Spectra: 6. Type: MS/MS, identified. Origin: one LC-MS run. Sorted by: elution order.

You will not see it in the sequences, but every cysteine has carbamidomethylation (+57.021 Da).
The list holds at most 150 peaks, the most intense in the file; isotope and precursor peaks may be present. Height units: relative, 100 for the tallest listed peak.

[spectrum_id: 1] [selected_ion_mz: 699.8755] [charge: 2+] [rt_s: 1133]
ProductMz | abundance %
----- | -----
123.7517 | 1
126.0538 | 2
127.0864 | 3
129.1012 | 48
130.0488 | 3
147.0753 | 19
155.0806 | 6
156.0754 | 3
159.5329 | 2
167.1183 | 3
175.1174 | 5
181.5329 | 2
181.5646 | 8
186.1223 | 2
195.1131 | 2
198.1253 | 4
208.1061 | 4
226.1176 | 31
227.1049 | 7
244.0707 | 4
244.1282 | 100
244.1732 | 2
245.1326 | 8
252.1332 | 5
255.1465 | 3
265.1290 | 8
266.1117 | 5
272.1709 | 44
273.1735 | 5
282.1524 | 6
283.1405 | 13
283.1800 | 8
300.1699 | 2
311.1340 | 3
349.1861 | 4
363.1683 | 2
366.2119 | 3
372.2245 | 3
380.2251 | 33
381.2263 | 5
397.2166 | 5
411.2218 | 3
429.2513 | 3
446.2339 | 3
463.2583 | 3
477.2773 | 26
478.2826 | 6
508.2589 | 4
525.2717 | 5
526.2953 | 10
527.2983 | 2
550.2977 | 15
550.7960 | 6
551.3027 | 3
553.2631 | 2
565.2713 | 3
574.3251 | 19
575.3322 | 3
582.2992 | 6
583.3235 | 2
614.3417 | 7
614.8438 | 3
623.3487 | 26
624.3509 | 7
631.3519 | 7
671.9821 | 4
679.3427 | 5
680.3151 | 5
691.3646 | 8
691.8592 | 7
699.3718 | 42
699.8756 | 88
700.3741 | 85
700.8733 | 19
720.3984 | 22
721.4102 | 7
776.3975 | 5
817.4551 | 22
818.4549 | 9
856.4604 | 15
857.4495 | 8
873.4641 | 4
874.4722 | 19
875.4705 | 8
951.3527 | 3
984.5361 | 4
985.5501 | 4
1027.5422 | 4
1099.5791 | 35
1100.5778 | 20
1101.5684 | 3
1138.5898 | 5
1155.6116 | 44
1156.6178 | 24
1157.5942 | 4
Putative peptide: GNKPQGPPPPGKPQ - secure, 99%
Mods: none
Assignments: 147.0753 = y_1 | 244.1282 = y_2 | 372.2245 = y_3 | 429.2513 = y_4 | 526.2953 = y_5 | 623.3487 = y_6 | 720.3984 = y_7 | 817.4551 = y_8 | 874.4722 = y_9 | 1099.5791 = y_11 | 550.2977 = y_11++ | 614.3417 = y_12++ | 300.1699 = b_3 | 397.2166 = b_4 | 525.2717 = b_5 | 582.2992 = b_6 | 679.3427 = b_7 | 776.3975 = b_8 | 873.4641 = b_9 | 1027.5422 = b_11 | 1155.6116 = b_12 | 130.0488 = y_1-NH3 | 226.1176 = y_2-H2O | 227.1049 = y_2-NH3 | 857.4495 = y_9-NH3 | 282.1524 = b_3-H2O | 283.1405 = b_3-NH3 | 508.2589 = b_5-NH3 | 565.2713 = b_6-NH3 | 1138.5898 = b_12-NH3 | 272.1709 = a_3 | 691.3646 = precursor-NH3++ | 699.8756 = precursor++ | 127.0864 = internal GP-CO | 155.0806 = internal GP | 167.1183 = internal PP-CO | 186.1223 = internal GK | 195.1131 = internal PP | 252.1332 = internal GPP | 349.1861 = internal GPPP | 380.2251 = internal PPGK | 446.2339 = internal PPPPG | 477.2773 = internal PPPGK | 245.1326 = y_2 iso1 | 273.1735 = a_3 iso1 | 381.2263 = internal PPGK iso1 | 478.2826 = internal PPPGK iso1 | 527.2983 = y_5 iso1 | 550.7960 = y_11++ iso1 | 551.3027 = y_11++ iso2 | 614.8438 = y_12++ iso1 | 624.3509 = y_6 iso1 | 700.3741 = precursor++ iso1 | 700.8733 = precursor++ iso2 | 818.4549 = y_8 iso1 | 875.4705 = y_9 iso1 | 1100.5778 = y_11 iso1 | 1156.6178 = b_12 iso1

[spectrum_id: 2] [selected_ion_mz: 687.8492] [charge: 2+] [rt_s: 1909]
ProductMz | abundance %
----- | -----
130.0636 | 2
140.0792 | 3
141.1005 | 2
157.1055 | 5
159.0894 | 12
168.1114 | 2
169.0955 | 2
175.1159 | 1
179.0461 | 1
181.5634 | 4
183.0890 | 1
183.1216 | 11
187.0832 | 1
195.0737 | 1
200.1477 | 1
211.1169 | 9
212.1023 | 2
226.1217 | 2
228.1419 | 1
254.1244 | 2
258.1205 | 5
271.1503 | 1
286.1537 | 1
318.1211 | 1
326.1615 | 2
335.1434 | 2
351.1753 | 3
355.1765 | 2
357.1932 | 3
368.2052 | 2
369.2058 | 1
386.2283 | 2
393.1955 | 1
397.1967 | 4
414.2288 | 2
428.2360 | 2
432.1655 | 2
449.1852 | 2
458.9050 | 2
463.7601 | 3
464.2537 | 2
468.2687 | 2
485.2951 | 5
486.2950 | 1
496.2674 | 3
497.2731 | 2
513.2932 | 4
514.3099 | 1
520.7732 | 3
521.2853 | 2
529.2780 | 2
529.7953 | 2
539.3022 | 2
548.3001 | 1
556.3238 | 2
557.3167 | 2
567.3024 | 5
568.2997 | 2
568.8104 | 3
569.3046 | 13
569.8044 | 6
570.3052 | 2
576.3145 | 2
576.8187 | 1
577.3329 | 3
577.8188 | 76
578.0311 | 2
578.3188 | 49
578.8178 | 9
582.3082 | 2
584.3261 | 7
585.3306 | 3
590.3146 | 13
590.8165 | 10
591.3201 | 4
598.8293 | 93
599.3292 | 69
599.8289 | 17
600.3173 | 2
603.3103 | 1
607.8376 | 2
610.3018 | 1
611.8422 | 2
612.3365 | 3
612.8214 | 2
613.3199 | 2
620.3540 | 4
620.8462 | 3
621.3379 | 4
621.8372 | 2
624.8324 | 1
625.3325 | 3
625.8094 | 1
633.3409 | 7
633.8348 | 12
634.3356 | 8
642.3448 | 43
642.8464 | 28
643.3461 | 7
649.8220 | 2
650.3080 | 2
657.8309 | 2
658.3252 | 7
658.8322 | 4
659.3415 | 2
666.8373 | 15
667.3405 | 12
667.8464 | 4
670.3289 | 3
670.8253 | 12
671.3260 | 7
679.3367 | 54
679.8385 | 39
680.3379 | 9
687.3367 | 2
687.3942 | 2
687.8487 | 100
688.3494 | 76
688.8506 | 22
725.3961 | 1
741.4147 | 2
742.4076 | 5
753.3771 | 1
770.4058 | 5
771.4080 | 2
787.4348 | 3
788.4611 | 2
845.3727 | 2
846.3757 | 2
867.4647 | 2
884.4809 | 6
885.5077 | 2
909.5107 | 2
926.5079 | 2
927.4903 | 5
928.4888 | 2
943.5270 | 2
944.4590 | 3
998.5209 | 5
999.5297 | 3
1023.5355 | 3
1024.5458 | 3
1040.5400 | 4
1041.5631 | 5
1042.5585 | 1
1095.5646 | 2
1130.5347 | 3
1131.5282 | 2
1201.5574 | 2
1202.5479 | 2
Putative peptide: RAWVAWRNRC - secure, 99%
Mods: only the fixed ones | Taxon: Homo sapiens
Assignments: 179.0461 = y_1 | 335.1434 = y_2 | 449.1852 = y_3 | 228.1419 = b_2 | 414.2288 = b_3 | 513.2932 = b_4 | 584.3261 = b_5 | 770.4058 = b_6 | 926.5079 = b_7 | 463.7601 = b_7++ | 1040.5400 = b_8 | 520.7732 = b_8++ | 598.8293 = b_9++ | 318.1211 = y_2-NH3 | 432.1655 = y_3-NH3 | 845.3727 = y_6-NH3 | 944.4590 = y_7-NH3 | 1130.5347 = y_8-NH3 | 1201.5574 = y_9-NH3 | 211.1169 = b_2-NH3 | 397.1967 = b_3-NH3 | 496.2674 = b_4-NH3 | 567.3024 = b_5-NH3 | 753.3771 = b_6-NH3 | 1023.5355 = b_8-NH3 | 590.3146 = b_9-NH3++ | 200.1477 = a_2 | 386.2283 = a_3 | 485.2951 = a_4 | 742.4076 = a_6 | 679.3367 = precursor-NH3++ | 687.8487 = precursor++ | 258.1205 = internal AW | 271.1503 = internal RN | 286.1537 = internal WV | 357.1932 = internal AWV | 159.0894 = imm. W | 486.2950 = a_4 iso1 | 497.2731 = b_4-NH3 iso1 | 585.3306 = b_5 iso1 | 590.8165 = b_9-NH3++ iso1 | 591.3201 = b_9-NH3++ iso2 | 599.3292 = b_9++ iso1 | 599.8289 = b_9++ iso2 | 679.8385 = precursor-NH3++ iso1 | 680.3379 = precursor-NH3++ iso2 | 688.3494 = precursor++ iso1 | 688.8506 = precursor++ iso2 | 771.4080 = b_6 iso1 | 846.3757 = y_6-NH3 iso1 | 1024.5458 = b_8-NH3 iso1 | 1131.5282 = y_8-NH3 iso1

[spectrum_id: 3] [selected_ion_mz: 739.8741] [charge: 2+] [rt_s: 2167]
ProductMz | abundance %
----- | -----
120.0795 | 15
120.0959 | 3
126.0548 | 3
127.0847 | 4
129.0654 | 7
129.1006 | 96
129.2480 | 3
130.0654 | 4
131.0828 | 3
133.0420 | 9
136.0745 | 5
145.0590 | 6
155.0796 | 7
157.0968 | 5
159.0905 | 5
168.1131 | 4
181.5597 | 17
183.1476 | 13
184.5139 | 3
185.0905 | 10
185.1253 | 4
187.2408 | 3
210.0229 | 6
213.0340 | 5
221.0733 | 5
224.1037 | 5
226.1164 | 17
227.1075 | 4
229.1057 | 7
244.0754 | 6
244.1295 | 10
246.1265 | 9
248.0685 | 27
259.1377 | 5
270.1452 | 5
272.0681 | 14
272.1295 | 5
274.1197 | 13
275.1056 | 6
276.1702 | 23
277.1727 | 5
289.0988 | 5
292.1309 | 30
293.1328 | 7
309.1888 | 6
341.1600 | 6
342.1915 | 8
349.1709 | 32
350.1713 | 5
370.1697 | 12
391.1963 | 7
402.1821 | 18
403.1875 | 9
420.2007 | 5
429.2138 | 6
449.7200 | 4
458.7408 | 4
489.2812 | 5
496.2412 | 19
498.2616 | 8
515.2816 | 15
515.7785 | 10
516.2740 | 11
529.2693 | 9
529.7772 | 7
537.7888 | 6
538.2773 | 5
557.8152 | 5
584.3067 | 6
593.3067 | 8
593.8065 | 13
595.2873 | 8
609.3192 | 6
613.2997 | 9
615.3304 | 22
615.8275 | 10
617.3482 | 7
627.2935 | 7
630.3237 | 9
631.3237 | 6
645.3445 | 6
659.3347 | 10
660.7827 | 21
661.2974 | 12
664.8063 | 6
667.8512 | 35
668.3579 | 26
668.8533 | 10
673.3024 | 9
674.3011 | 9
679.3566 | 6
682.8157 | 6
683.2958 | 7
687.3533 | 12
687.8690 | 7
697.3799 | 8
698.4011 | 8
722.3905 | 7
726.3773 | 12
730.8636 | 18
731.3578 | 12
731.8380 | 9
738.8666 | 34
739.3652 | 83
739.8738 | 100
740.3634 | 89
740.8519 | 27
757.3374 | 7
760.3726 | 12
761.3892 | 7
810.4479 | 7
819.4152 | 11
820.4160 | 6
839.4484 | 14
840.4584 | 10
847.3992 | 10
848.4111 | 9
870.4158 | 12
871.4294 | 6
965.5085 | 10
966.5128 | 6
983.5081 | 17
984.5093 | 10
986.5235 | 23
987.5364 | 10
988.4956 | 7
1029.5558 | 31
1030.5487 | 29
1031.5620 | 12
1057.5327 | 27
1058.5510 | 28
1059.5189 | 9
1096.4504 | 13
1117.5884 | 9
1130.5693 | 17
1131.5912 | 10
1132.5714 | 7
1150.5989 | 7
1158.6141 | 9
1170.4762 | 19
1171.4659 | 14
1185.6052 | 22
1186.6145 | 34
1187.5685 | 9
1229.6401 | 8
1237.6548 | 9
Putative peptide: GSPSGQKDLLFKDS - secure, 99%
Mods: none | Taxon: Homo sapiens
Assignments: 221.0733 = y_2 | 349.1709 = y_3 | 496.2412 = y_4 | 609.3192 = y_5 | 722.3905 = y_6 | 1150.5989 = y_10 | 1237.6548 = y_11 | 667.8512 = y_12++ | 145.0590 = b_2 | 757.3374 = b_8 | 870.4158 = b_9 | 983.5081 = b_10 | 1130.5693 = b_11 | 687.3533 = b_13++ | 819.4152 = y_7-H2O | 1132.5714 = y_10-H2O | 659.3347 = y_12-NH3++ | 224.1037 = b_3-H2O | 370.1697 = b_8-H2O++ | 965.5085 = b_10-H2O | 730.8636 = precursor-H2O++ | 739.8738 = precursor++ | 391.1963 = internal FKD | 498.2616 = internal PSGQK | 120.0795 = imm. F | 350.1713 = y_3 iso1 | 668.3579 = y_12++ iso1 | 668.8533 = y_12++ iso2 | 820.4160 = y_7-H2O iso1 | 966.5128 = b_10-H2O iso1 | 984.5093 = b_10 iso1
Apparently also in the isolation window: SCIKRDSPIQCI (2+), giving 248.0685 = b_2 | 292.1309 = y_2 | 630.3237 = y_5 | 645.3445 = b_5 | 760.3726 = b_6 | 847.3992 = b_7 | 1057.5327 = b_9

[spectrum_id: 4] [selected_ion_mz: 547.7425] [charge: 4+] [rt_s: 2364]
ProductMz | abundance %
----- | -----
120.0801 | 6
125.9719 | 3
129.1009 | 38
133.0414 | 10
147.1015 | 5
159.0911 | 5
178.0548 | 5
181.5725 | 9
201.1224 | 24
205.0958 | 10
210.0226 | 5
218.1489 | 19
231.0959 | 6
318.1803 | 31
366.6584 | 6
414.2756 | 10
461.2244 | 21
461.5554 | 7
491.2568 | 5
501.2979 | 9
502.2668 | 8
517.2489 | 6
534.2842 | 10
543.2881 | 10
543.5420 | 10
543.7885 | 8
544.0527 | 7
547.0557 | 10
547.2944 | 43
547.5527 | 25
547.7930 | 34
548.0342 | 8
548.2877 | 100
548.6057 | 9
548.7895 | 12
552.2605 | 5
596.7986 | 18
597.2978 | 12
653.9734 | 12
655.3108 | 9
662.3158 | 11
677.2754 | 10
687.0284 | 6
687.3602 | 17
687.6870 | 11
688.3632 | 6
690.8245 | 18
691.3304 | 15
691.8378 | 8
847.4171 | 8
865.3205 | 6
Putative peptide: DLKCCMGMCGKSCVSPVKA - probable, 90%
Mods: only the fixed ones | Taxon: Homo sapiens
Assignments: 218.1489 = y_2 | 414.2756 = y_4 | 501.2979 = y_5 | 596.7986 = y_11++ | 662.3158 = y_12++ | 690.8245 = y_13++ | 517.2489 = b_4 | 677.2754 = b_5 | 865.3205 = b_7 | 201.1224 = a_2 | 597.2978 = y_11++ iso1 | 691.3304 = y_13++ iso1 | 691.8378 = y_13++ iso2

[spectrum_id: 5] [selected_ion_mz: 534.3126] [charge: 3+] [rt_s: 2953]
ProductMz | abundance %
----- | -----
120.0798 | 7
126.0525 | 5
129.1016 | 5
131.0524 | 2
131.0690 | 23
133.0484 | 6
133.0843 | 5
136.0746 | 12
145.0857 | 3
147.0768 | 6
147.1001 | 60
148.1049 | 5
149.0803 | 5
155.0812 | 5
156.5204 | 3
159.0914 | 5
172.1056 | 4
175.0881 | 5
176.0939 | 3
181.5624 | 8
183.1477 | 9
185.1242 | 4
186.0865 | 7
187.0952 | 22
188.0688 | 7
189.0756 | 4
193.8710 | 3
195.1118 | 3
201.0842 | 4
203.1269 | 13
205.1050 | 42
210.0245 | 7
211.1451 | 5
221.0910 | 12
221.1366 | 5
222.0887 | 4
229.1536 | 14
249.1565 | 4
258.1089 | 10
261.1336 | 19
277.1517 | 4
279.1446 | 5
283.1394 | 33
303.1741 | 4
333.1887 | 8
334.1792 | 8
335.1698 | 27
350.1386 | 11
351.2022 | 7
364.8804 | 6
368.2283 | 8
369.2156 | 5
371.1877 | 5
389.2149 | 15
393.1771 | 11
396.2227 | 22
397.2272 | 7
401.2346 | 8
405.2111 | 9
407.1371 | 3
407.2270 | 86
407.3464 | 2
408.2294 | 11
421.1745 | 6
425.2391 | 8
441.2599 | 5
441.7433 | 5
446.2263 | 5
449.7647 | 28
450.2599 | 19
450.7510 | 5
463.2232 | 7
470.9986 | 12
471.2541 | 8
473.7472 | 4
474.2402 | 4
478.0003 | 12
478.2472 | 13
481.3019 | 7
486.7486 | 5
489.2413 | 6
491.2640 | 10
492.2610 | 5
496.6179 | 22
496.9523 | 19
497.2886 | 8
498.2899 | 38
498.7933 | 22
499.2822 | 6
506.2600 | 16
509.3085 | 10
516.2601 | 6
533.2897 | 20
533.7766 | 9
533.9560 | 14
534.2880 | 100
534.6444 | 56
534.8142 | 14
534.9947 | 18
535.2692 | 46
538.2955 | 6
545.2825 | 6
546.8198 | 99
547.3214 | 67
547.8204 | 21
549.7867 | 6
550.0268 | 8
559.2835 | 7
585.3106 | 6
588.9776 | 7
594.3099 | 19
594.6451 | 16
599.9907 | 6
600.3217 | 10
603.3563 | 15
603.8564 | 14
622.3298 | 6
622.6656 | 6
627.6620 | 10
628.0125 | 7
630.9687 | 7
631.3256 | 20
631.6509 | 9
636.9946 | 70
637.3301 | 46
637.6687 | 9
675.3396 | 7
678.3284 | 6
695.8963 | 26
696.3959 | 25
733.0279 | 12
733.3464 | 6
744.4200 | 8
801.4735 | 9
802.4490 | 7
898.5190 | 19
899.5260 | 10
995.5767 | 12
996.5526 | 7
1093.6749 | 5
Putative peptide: LPGQLPPPPLYRPR - secure, 99%
Mods: none | Taxon: Homo sapiens
Assignments: 801.4735 = y_6 | 401.2346 = y_6++ | 898.5190 = y_7 | 449.7647 = y_7++ | 995.5767 = y_8 | 498.2899 = y_8++ | 546.8198 = y_9++ | 603.3563 = y_10++ | 695.8963 = y_12++ | 744.4200 = y_13++ | 496.6179 = y_13+++ | 211.1451 = b_2 | 396.2227 = b_4 | 509.3085 = b_5 | 441.2599 = y_7-NH3++ | 538.2955 = y_9-NH3++ | 183.1477 = a_2 | 368.2283 = a_4 | 283.1394 = internal PGQ | 389.2149 = internal PPPP | 136.0746 = imm. Y | 397.2272 = b_4 iso1 | 496.9523 = y_13+++ iso1 | 497.2886 = y_13+++ iso2 | 498.7933 = y_8++ iso1 | 547.3214 = y_9++ iso1 | 547.8204 = y_9++ iso2 | 603.8564 = y_10++ iso1 | 696.3959 = y_12++ iso1 | 899.5260 = y_7 iso1

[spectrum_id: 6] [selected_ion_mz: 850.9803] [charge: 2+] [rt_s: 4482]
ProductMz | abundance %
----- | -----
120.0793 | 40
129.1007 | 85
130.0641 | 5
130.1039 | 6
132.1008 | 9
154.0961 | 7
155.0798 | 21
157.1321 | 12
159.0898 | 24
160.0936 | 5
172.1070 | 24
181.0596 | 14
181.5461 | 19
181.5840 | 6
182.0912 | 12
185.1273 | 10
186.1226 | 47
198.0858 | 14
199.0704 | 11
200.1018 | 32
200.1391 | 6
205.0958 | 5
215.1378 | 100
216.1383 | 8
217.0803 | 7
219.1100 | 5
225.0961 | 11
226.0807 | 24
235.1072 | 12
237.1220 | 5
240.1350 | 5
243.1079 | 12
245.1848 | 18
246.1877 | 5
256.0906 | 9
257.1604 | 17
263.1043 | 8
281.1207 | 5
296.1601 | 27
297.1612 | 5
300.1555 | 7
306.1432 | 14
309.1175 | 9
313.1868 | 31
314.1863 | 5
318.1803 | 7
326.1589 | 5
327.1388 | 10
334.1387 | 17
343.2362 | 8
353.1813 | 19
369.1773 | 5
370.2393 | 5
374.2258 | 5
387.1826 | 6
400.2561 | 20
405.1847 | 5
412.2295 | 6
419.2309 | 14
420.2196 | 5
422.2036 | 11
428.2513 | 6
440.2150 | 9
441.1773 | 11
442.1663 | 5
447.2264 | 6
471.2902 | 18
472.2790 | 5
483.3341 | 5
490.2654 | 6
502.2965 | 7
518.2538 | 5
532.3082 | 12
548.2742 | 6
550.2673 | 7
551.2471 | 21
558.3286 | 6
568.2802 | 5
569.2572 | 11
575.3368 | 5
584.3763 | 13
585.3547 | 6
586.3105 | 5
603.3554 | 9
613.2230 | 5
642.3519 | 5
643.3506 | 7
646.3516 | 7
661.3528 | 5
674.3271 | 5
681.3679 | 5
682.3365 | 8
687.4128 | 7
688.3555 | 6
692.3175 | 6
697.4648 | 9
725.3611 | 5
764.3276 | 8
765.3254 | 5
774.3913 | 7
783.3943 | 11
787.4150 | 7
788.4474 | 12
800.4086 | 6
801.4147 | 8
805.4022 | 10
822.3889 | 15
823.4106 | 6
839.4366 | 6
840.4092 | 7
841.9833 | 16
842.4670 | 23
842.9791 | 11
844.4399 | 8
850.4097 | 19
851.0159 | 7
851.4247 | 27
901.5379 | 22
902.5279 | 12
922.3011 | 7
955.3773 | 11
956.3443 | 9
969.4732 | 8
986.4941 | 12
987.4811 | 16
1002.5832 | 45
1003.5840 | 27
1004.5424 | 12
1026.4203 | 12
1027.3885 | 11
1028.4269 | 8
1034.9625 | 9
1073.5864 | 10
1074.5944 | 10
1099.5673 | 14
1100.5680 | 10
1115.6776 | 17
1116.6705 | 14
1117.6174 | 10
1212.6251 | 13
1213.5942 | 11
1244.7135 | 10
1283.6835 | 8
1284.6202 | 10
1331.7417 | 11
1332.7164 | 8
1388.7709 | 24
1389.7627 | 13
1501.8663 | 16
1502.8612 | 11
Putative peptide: QALGSEITGFLLAGKPV - secure, 99%
Mods: none | Taxon: Homo sapiens
Assignments: 215.1378 = y_2 | 343.2362 = y_3 | 400.2561 = y_4 | 471.2902 = y_5 | 584.3763 = y_6 | 697.4648 = y_7 | 901.5379 = y_9 | 1002.5832 = y_10 | 1115.6776 = y_11 | 1244.7135 = y_12 | 1331.7417 = y_13 | 1388.7709 = y_14 | 1501.8663 = y_15 | 200.1018 = b_2 | 313.1868 = b_3 | 800.4086 = b_8 | 182.0912 = b_2-H2O | 296.1601 = b_3-NH3 | 353.1813 = b_4-NH3 | 440.2150 = b_5-NH3 | 568.2802 = b_6-H2O | 569.2572 = b_6-NH3 | 682.3365 = b_7-NH3 | 783.3943 = b_8-NH3 | 839.4366 = b_9-H2O | 840.4092 = b_9-NH3 | 986.4941 = b_10-H2O | 987.4811 = b_10-NH3 | 1099.5673 = b_11-H2O | 1283.6835 = b_13-H2O | 172.1070 = a_2 | 841.9833 = precursor-H2O++ | 842.4670 = precursor-NH3++ | 157.1321 = internal AL-CO | 185.1273 = internal AL | 186.1226 = internal GK | 199.0704 = internal SE-H2O | 205.0958 = internal GF | 217.0803 = internal SE | 257.1604 = internal AGK | 306.1432 = internal TGF | 318.1803 = internal GFL | 387.1826 = internal LGSE | 120.0793 = imm. F | 297.1612 = b_3-NH3 iso1 | 1003.5840 = y_10 iso1 | 1100.5680 = b_11-H2O iso1 | 1389.7627 = y_14 iso1 | 1502.8612 = y_15 iso1

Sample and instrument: The sample was sourced from Homo sapiens. Sample conditions: material: tear fluid; extract: endogenous peptides (10 kDa filtrate). Digestion: none; peptides measured without protease treatment. Instrument: Orbitrap Eclipse; fragmentation: HCD.